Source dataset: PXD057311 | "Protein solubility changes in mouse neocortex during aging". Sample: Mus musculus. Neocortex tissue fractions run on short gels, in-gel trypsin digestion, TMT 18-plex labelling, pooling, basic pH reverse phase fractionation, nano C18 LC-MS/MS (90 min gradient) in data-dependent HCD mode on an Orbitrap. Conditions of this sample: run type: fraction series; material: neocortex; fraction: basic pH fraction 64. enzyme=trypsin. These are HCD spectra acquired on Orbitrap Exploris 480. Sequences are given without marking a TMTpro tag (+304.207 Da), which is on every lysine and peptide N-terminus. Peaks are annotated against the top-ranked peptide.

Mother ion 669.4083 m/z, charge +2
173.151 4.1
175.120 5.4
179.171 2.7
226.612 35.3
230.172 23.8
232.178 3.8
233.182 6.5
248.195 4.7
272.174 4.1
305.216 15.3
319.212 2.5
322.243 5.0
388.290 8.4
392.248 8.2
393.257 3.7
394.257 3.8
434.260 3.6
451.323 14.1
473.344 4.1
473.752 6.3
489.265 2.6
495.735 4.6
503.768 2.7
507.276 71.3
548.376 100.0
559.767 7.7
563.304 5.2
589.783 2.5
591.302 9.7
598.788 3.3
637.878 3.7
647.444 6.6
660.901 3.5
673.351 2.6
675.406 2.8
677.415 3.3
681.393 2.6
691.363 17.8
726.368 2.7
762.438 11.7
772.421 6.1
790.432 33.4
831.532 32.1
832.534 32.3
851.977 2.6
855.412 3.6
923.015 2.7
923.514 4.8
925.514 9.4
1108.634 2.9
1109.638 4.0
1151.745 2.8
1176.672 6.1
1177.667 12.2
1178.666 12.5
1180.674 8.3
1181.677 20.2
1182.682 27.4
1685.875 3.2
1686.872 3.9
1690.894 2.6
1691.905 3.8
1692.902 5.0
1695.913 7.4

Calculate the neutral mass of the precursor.
Result 1336.802 Da; calc: (m/z − 1.00728) × 2.

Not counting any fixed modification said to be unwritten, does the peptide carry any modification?
No modification to report.

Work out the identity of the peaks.
y1 +K (451.323), y2 +P (548.376), y3 +V (647.444), y5 +PS (831.532), b1 +S (392.248), b2 +D (507.276), b4 +PS (691.363), b5 +V (790.432), b2-H2O (489.265), b4-H2O (673.351), b5-H2O (772.421), a5 (762.438), cleaved tag (305.216), y5 iso1 (832.534)

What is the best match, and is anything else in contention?
* SDPSVPK: 90%

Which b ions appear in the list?
b1, b2, b4 and b5.

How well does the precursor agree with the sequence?
From the calculated m/z, 669.3997, an error of +12.9 ppm follows.

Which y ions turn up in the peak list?
y1, y2, y3 and y5.

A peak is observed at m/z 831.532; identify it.
Peak m/z 831.532 -> y5: the last 5 residues (PSVPK), charge 1+.